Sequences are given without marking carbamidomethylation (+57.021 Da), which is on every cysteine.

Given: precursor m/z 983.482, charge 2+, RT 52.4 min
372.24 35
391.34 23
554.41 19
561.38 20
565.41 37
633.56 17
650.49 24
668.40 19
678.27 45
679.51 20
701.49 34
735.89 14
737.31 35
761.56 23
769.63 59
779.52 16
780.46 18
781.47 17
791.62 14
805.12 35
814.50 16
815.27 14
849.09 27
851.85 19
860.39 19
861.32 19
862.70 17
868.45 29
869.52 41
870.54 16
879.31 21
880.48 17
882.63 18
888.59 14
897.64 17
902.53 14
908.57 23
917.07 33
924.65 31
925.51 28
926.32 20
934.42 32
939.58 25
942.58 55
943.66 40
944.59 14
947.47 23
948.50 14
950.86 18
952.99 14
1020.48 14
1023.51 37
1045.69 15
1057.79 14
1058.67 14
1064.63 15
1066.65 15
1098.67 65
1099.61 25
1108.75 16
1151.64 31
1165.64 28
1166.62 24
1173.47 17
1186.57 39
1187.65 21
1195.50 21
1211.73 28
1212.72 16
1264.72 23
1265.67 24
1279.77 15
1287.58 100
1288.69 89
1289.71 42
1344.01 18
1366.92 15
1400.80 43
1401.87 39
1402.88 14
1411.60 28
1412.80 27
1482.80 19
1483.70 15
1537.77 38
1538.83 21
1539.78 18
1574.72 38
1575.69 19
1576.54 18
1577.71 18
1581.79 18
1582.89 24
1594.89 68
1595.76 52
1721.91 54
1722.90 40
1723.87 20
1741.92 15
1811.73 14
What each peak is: 391.34 = y3+ +FPK, 554.41 = y4+ +Y, 701.49 = y5+ +F, 814.50 = y6+ +I, 942.58 = y7+ +Q, 1057.79 = y8+ +D, 1186.57 = y9+ +E, 1287.58 = y10+ +T, 1400.80 = y11+ +L, 1537.77 = y12+ +H, 769.63 = y12++, 805.12 = y13++ +A, 869.52 = y14++ +E, 565.41 = b5+, 678.27 = b6+ +L, 779.52 = b7+ +T, 908.57 = b8+ +E, 1023.51 = b9+ +D, 1151.64 = b10+ +Q, 1264.72 = b11+ +I, 1411.60 = b12+ +F, 1574.72 = b13+ +Y, 1721.91 = b14+ +F, 761.56 = b7-H2O+, 650.49 = a6+, 924.65 = y7-H2O+ or y15-H2O++, 943.66 = y7+ isotope, 1187.65 = y9+ isotope, 1288.69 = y10+ isotope, 1401.87 = y11+ isotope, 1538.83 = y12+ isotope, 1575.69 = b13+ isotope, 1722.90 = b14+ isotope
Putative IDs: {"VQEAHLTEDQIFYFPK via the M+1 peak": "65%", "VQEAHLTEDQ(deam)IFYFPK": "20%"}
Protein: Complement component C8 gamma chain (C8G, P07360)
Taxon: Homo sapiens
Observed mass: 1964.949 Da (M+1 peak)

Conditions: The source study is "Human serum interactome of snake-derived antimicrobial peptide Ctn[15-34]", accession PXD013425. The sample is from Homo sapiens. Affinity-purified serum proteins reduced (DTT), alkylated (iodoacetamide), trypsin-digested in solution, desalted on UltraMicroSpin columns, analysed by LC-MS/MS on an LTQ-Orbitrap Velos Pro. Conditions of this sample: material: serum; extract: affinity purification. The proteins had been digested by trypsin. Acquisition details: instrument LTQ Orbitrap Velos, fragmentation CID. Fragment tolerance: 0.5 m/z.